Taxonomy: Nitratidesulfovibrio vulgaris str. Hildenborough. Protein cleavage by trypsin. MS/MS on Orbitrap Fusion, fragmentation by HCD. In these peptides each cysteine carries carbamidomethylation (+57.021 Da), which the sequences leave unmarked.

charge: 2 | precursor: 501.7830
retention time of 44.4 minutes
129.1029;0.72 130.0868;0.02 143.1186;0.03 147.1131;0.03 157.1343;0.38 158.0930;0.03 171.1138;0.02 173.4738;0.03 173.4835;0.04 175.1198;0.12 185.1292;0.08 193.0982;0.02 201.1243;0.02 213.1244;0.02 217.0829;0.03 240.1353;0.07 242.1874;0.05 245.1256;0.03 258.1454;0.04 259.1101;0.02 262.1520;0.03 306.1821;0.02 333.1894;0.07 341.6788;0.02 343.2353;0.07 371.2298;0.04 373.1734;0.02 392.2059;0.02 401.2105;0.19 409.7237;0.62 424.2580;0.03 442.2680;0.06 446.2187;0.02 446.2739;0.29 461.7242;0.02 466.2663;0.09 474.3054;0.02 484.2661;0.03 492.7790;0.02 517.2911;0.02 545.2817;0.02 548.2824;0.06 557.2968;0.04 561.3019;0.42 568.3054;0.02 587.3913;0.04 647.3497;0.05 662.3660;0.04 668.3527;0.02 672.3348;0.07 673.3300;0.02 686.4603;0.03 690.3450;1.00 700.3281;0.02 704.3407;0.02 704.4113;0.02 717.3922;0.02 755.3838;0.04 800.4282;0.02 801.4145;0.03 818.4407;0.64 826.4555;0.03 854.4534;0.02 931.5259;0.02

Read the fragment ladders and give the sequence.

Precursor m/z 501.7830, charge 2+, neutral mass 1001.551 Da.

y series, C-terminal end first, starting from the mass of water plus a proton (19.018):
y1 175.1198: +156.1020 = R
y2 262.1520: +87.0322 = S
y3 333.1894: +71.0374 = A
y4 446.2739: +113.0845 = L/I
y5 561.3019: +115.0280 = D
y6 690.3450: +129.0431 = E
y7 818.4407: +128.0957 = K
y8 931.5259: +113.0852 = L/I
The last y ion falls 71.03 short of MH+, which corresponds to A

b-ion series, N-terminus onward, starting at 1.007 (a proton):
b2 185.1292: +184.1219 = a gap that fits A + L/I (order open)
b4 442.2680: +257.1388 = a gap that fits E + K, or R + T (order open)
b5 557.2968: +115.0288 = D

The spectrum matches ALKEDLASR, whose calculated mass is 1001.551 Da. Note that the steps do not separate L from I.

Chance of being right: 99%
Explained peaks:
- 157.1343: a2
- 158.0930: y1-NH3
- 175.1198: y1
- 185.1292: b2
- 213.1244: b4-NH3 2+
- 240.1353: internal KE-H2O
- 242.1874: internal LK
- 245.1256: y2-NH3
- 258.1454: internal KE
- 262.1520: y2
- 333.1894: y3
- 371.2298: internal LKE
- 373.1734: internal KED
- 401.2105: y7-NH3 2+
- 409.7237: y7 2+
- 424.2580: b4-H2O
- 442.2680: b4
- 446.2739: y4
- 466.2663: y8 2+
- 492.7790: precursor-H2O 2+
- 557.2968: b5
- 561.3019: y5
- 672.3348: y6-H2O
- 690.3450: y6
- 800.4282: y7-H2O
- 801.4145: y7-NH3
- 818.4407: y7
- 931.5259: y8